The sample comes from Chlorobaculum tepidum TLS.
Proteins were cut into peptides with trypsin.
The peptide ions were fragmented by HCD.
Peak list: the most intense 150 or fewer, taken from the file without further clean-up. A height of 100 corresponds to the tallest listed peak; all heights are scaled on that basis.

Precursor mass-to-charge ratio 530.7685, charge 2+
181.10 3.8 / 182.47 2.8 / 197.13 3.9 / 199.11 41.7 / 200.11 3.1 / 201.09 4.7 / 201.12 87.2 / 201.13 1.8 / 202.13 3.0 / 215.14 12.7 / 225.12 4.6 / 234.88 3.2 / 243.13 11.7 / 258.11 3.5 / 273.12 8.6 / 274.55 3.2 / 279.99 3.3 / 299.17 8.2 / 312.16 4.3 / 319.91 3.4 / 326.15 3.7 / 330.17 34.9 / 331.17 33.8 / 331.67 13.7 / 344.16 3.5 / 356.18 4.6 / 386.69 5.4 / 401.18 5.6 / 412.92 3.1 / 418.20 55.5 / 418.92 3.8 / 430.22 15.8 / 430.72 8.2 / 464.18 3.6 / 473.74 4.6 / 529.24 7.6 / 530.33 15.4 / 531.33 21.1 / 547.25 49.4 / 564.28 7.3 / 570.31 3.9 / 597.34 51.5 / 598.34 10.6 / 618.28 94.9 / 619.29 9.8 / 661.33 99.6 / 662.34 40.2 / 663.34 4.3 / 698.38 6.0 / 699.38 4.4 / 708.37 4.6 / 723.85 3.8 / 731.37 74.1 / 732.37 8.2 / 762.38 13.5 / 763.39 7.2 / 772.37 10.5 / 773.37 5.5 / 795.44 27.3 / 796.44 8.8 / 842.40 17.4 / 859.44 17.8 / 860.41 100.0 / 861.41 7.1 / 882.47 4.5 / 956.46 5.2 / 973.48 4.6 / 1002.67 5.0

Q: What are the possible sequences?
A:
1. SLELAEGADR 99%

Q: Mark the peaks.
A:
418.20 → y4+
547.25 → y5+
618.28 → y6+
731.37 → y7+
860.41 → y8+
201.12 → b2+
330.17 → b3+
273.12 → y2-NH3+
344.16 → y3-NH3+
401.18 → y4-NH3+
842.40 → y8-H2O+
956.46 → y9-NH3+
312.16 → b3-H2O+
201.09 → internal AE
215.14 → internal LE-CO
225.12 → internal LE-H2O
243.13 → internal LE
258.11 → internal AEG
202.13 → b2+ isotope
619.29 → y6+ isotope
732.37 → y7+ isotope
861.41 → y8+ isotope
Likely co-fragmented peptide: LSPTPEM(+15.99)IR (2+, m/z 530.28): y4+ 564.28, y5+ 661.33, y6+ 762.38, y7+ 859.44